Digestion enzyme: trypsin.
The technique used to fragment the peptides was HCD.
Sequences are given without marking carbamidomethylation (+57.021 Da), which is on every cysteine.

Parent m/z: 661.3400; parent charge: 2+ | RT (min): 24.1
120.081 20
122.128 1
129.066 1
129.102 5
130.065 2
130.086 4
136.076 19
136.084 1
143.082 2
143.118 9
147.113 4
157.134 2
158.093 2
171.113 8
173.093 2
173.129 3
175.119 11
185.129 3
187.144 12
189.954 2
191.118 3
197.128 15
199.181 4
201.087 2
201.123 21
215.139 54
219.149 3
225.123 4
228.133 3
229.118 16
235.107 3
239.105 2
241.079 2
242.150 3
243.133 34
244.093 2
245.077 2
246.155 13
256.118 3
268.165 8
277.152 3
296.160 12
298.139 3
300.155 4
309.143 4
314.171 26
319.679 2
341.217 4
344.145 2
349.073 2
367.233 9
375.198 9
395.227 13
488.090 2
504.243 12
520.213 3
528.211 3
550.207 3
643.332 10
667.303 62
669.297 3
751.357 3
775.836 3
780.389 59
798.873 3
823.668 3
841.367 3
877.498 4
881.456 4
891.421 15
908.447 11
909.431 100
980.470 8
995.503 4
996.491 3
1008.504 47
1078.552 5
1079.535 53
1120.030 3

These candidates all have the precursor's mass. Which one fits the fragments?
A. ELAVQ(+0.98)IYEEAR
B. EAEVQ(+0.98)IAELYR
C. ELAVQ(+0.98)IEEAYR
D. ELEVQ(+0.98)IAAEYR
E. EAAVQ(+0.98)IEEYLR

A, peptide ELAVQ(+0.98)IYEEAR. Matched b and y fragment ions: 11 for A, 2 for B, 8 for C, 3 for D and 2 for E.

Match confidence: confident, 99%
Fragment matches:
y1 175.119
y2 246.155
y3 375.198
y4 504.243
y5 667.303
y6 780.389
y7 909.431
y8 1008.504
y9 1079.535
b2 243.133
b3 314.171
y1-NH3 158.093
y7-H2O 891.421
b2-H2O 225.123
b3-H2O 296.160
b4-H2O 395.227
a2 215.139
int. AV-CO 143.118
int. LA-CO 157.134
int. AV 171.113
int. EA-CO 173.093
int. LA 185.129
int. EA 201.087
int. VQ(+0.98)-CO 201.123
int. VQ(+0.98) 229.118
int. IY 277.152
int. AVQ(+0.98) 300.155
immonium Y 136.076